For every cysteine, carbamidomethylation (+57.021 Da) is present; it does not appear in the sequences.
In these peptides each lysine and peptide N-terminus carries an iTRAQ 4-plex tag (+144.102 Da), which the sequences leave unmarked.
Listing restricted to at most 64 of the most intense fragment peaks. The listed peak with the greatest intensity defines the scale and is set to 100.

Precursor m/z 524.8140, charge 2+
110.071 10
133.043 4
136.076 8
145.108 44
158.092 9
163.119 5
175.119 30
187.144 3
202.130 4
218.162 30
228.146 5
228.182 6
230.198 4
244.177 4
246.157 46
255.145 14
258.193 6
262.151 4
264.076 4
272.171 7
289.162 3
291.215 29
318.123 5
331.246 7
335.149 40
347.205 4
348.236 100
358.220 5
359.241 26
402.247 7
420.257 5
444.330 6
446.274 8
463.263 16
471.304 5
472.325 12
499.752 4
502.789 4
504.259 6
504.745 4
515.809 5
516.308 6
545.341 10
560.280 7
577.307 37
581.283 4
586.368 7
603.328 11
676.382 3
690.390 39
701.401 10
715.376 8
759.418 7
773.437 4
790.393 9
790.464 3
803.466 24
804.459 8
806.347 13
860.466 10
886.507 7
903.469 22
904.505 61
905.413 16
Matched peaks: 291.215 [y1], 348.236 [y2], 463.263 [y3], 577.307 [y4], 690.390 [y5], 246.157 [b1], 359.241 [b2], 472.325 [b3], 586.368 [b4], 701.401 [b5], 560.280 [y4-NH3], 218.162 [a1], 331.246 [a2], 444.330 [a3], 515.809 [prec-H2O^2], 145.108 [tag ion], 516.308 [prec-H2O^2 isotope]
Suggested sequence: TILNN[+0.9840]GK
Conf.: 99%
PTMs: deamidation on N5
Molecular formula: C40[13C]6H81N11[15N]2O14
Monoisotopic mass: 1047.6168 Da
Source protein: Carbonic anhydrase 3 (Ca3, P16015)
Protein positions: 58-64
Species: Mus musculus
Precursor neutral mass: 1047.613 Da
Order taken from the database: none

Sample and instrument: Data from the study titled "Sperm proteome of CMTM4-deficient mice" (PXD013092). Species of origin: Mus musculus. Experimental condition: material: sperm; itraq mix: Cmtm4 knockout and wild type. Proteins were digested with trypsin. The data come from Q Exactive.